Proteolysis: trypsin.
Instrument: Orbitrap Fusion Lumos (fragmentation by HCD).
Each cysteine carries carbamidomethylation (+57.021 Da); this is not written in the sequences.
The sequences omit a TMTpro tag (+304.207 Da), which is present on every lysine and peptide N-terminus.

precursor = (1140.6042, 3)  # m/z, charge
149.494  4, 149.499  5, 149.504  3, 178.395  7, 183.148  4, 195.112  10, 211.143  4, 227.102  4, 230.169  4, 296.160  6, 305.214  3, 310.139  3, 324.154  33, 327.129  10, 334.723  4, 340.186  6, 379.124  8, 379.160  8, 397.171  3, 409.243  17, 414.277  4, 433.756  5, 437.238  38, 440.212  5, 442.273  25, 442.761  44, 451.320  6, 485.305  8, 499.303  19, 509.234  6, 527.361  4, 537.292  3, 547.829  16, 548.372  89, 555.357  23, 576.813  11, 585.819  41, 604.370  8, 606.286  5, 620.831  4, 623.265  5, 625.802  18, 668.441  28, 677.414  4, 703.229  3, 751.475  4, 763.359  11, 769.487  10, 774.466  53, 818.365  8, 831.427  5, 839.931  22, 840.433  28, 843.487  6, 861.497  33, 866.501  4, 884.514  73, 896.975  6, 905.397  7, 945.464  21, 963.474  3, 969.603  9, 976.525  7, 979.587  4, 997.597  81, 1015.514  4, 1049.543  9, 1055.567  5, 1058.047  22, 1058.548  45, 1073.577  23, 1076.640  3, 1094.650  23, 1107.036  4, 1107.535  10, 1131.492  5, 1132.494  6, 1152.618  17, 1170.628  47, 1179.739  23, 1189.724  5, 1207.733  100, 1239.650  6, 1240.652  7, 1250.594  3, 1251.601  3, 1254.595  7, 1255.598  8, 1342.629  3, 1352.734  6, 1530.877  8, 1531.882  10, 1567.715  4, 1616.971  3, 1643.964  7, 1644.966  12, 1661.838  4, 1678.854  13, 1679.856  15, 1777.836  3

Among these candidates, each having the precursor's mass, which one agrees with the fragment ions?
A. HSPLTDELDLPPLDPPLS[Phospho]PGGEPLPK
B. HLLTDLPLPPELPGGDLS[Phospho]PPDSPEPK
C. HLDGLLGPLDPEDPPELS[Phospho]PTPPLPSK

B - HLLTDLPLPPELPGGDLS[Phospho]PPDSPEPK.

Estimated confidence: very high
Ions assigned:
internal LP-CO: 183.148
internal PP: 195.112
internal LP: 211.143
internal PE: 227.102
intact tag: 305.214
internal PPD: 310.139
internal PPE: 324.154
internal PGGD: 327.129
b(3)++: 334.723
internal PEL: 340.186
internal PPDS: 397.171
a(1)+: 414.277
b(5)-H2O++: 433.756
internal LPPE: 437.238
internal PGGDL: 440.212
b(1)+: 442.273
b(5)++: 442.761
y(1)+: 451.320
b(6)++: 499.303
a(2)+: 527.361
y(7)++: 537.292
b(7)++: 547.829
y(2)+: 548.372
b(2)+: 555.357
y(8)-H2O++: 576.813
y(8)++: 585.819
b(8)++: 604.370
internal PPDSPE: 623.265
b(3)+: 668.441
y(3)+: 677.414
b(4)-H2O+: 751.475
b(4)+: 769.487
y(4)+: 774.466
y(14)-H3PO4++: 839.931
y(14)-H3PO4++ 13C: 840.433
y(5)-H2O+: 843.487
y(5)+: 861.497
b(5)-H2O+: 866.501
b(5)+: 884.514
y(15)++: 945.464
a(6)+: 969.603
y(6)+: 976.525
b(6)-H2O+: 979.587
b(6)+: 997.597
y(7)-H2O+: 1055.567
y(18)-H3PO4++: 1058.047
y(18)-H3PO4++ 13C: 1058.548
y(7)+: 1073.577
b(7)-H2O+: 1076.640
b(7)+: 1094.650
y(18)++: 1107.036
y(18)++ 13C: 1107.535
y(8)-H2O+: 1152.618
y(8)+: 1170.628
a(8)+: 1179.739
b(8)-H2O+: 1189.724
b(8)+: 1207.733
y(9)-H3PO4+: 1239.650
y(9)-H3PO4+ 13C: 1240.652
y(10)-H3PO4+: 1352.734
b(11)+: 1530.877
b(11)+ 13C: 1531.882
b(12)+: 1643.964
b(12)+ 13C: 1644.966
y(14)-H3PO4+: 1678.854
y(14)-H3PO4+ 13C: 1679.856